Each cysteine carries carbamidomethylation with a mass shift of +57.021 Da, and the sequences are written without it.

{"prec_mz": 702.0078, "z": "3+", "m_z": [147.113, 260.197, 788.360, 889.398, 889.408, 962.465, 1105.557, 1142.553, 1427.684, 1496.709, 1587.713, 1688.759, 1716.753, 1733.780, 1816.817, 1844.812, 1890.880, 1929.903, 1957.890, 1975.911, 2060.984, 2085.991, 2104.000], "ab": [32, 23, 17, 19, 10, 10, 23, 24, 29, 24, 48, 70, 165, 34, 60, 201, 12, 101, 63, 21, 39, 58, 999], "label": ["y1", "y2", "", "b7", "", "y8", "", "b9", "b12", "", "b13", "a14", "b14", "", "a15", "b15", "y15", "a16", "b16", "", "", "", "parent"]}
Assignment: GREWCVTPRPTSCEQLK 0.99
Chemical formula: C88H142N28O28S2
Theoretical neutral mass: 2102.9990 Da
Matched intensity: 89%
Bonds covered: 8 of 16
Measured neutral mass: 2103.002 Da
Residues whose order the peaks leave open: G1-R2, E3-T7, P8-R9, P10-S12

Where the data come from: Sample from Nematostella vectensis. Digested with trypsin. Instrument for these spectra: Q Exactive. Fragment m/z values are singly charged equivalents where a charge could be assigned, and as recorded otherwise.